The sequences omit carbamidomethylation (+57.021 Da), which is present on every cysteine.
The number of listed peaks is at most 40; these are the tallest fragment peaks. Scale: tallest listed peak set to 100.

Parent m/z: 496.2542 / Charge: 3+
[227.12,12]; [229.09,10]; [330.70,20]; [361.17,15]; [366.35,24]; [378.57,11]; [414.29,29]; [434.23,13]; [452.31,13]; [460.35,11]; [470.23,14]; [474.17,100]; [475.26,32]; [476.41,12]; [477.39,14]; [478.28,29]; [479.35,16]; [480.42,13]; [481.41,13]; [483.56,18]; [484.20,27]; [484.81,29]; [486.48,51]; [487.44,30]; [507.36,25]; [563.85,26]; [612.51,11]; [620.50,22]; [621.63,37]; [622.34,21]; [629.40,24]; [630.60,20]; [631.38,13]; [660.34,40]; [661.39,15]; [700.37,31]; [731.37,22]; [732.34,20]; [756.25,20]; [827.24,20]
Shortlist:
#1 IIGADNGDAWIDVK, 50%
#2 IIGADNGDAWLDVK, 50%
Observed mass: 1485.741 Da
Peaks accounted for for the leading candidate:
m/z 227.12: b2
m/z 229.09: y2-NH3
m/z 330.70: y5^2
m/z 361.17: y3
m/z 366.35: y6^2
m/z 378.57: b8^2
m/z 414.29: b9^2
m/z 452.31: y8^2
m/z 470.23: b5
m/z 474.17: y4
m/z 475.26: y4 13C
m/z 507.36: b10^2
m/z 563.85: b11^2
m/z 621.63: b12^2
m/z 660.34: y5
m/z 661.39: y5 13C
m/z 731.37: y6
m/z 756.25: b8
m/z 827.24: b9

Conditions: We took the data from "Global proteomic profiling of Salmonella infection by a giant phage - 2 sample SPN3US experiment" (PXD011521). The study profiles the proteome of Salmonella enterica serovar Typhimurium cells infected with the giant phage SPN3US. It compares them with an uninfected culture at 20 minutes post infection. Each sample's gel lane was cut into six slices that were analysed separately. Protein cleavage by trypsin. Instrument: LTQ Orbitrap Velos. The fragment scans are low resolution (about ±0.5 m/z).